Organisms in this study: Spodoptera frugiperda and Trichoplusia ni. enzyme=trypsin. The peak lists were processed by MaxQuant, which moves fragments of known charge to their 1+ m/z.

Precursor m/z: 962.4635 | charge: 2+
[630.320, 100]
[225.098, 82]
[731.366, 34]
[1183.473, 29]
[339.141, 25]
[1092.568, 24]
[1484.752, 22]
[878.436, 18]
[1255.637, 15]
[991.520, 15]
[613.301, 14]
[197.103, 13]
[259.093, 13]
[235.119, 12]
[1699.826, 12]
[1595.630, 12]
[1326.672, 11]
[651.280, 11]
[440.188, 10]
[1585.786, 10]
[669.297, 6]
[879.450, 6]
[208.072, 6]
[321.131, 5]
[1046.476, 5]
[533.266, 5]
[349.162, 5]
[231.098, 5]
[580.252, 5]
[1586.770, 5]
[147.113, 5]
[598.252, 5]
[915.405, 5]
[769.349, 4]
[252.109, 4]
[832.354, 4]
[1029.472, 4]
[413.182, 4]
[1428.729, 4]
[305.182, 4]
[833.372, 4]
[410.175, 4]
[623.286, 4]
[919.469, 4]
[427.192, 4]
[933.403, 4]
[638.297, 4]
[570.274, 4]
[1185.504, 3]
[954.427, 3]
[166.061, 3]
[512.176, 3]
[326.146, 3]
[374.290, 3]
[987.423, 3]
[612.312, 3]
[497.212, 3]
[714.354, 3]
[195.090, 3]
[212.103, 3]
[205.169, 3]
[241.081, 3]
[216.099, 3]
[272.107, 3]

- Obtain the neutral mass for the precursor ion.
  Neutral mass = 2 × (m/z − 1.00728) = 1922.912 Da.

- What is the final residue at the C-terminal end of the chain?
  Lysine, symbol K.

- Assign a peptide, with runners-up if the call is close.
  * SHNTGTAYTLFTPNNSAK 99%

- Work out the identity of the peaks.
  147.113 → y1 +K
305.182 → y3 +SA
533.266 → y5 +NN
630.320 → y6 +P
731.366 → y7 +T
878.436 → y8 +F
991.520 → y9 +L
1092.568 → y10 +T
1255.637 → y11 +Y
1326.672 → y12 +A
714.354 → y13 2+ +T
1484.752 → y14 +G
1585.786 → y15 +T
1699.826 → y16 +N
225.098 → b2 +SH
339.141 → b3 +N
440.188 → b4 +T
497.212 → b5 +G
598.252 → b6 +T
669.297 → b7 +A
832.354 → b8 +Y
933.403 → b9 +T
1046.476 → b10 +L
612.312 → y6-H2O
613.301 → y6-NH3
321.131 → b3-H2O
580.252 → b6-H2O
651.280 → b7-H2O
915.405 → b9-H2O
1029.472 → b10-NH3
197.103 → a2
212.103 → PN internal
216.099 → NT internal
252.109 → HN internal
326.146 → PNN internal
410.175 → HNTG internal
427.192 → TPNN internal

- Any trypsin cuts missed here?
  Count: 0.

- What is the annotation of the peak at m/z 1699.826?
  You are looking at y16 at m/z 1699.826, which corresponds to the last 16 residues (NTGTAYTLFTPNNSAK), charge 1+.

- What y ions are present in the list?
  y1, y3, y5, y6, y7, y8, y9, y10, y11, y12, y13, y14, y15 and y16.

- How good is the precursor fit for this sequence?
  Compared with the calculated m/z (962.4634), the error amounts to +0.1 ppm.